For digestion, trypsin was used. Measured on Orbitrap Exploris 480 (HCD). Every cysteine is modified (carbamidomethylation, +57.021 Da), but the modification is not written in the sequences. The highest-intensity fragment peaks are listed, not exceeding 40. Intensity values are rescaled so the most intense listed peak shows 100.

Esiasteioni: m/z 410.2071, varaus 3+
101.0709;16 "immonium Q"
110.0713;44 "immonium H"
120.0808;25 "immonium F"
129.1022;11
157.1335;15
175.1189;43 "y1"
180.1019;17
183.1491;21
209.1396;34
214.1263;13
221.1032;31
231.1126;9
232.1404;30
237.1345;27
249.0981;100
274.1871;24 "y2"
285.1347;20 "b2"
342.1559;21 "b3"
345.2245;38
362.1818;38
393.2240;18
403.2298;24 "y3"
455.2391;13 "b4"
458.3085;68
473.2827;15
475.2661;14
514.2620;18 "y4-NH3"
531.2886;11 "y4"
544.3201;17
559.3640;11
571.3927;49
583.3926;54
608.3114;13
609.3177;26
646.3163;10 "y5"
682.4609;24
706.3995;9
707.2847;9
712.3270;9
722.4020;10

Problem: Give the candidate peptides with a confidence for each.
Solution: FHGLQDQEVR
Certainty: near certain

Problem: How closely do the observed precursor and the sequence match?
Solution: We calculate m/z 410.2072, so the error is -0.1 ppm.

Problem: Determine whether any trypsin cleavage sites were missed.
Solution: The peptide contains none.

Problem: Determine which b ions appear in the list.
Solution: b2, b3 and b4.

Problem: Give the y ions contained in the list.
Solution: y1, y2, y3, y4 and y5.